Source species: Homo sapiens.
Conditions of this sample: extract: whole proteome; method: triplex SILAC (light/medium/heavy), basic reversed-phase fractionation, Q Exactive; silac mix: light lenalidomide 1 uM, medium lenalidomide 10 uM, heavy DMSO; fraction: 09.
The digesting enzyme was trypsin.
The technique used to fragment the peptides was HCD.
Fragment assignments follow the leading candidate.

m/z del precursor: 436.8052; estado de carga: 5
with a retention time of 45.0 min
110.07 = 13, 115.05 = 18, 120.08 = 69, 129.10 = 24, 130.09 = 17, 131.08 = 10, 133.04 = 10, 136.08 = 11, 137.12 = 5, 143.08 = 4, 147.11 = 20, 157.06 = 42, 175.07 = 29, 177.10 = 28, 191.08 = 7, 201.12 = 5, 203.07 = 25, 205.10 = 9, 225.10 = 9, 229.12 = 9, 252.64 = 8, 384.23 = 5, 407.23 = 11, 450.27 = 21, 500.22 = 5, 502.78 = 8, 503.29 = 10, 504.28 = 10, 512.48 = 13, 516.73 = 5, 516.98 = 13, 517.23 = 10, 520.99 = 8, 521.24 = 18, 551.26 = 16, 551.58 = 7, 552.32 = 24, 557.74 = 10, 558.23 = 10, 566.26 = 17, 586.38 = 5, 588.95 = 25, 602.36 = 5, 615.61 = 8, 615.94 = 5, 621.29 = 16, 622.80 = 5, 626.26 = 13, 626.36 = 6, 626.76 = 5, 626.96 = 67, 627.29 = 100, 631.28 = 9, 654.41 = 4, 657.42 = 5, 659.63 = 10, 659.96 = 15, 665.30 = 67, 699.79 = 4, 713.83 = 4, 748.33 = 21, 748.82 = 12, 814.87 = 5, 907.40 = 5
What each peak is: 147.11 y_1 +K | 500.22 y_7^2+ | 557.74 y_8^2+ +D | 626.26 y_9^2+ +H | 699.79 y_10^2+ +F | 748.33 y_11^2+ +P | 551.26 y_12^3+ +R | 588.95 y_13^3+ +L | 626.96 y_14^3+ +N | 665.30 y_15^3+ +D | 129.10 y_1-H2O | 130.09 y_1-NH3 | 384.23 int(NLR) | 110.07 immonium H | 120.08 immonium F | 133.04 immonium C(cam) | 558.23 y_8^2+ isotope | 627.29 y_14^3+ isotope
Best candidate: VSDNLRPFHDRMEEC(cam)FK - confident, 99%
Modified residues: carbamidomethylation on C15
Precursor error: -2.0 ppm
Matched intensity: 49%
Backbone bonds with an ion: 10 of 16
From protein: Dedicator of cytokinesis protein 2 (DOCK2, Q92608)
Measured neutral mass: 2178.990 Da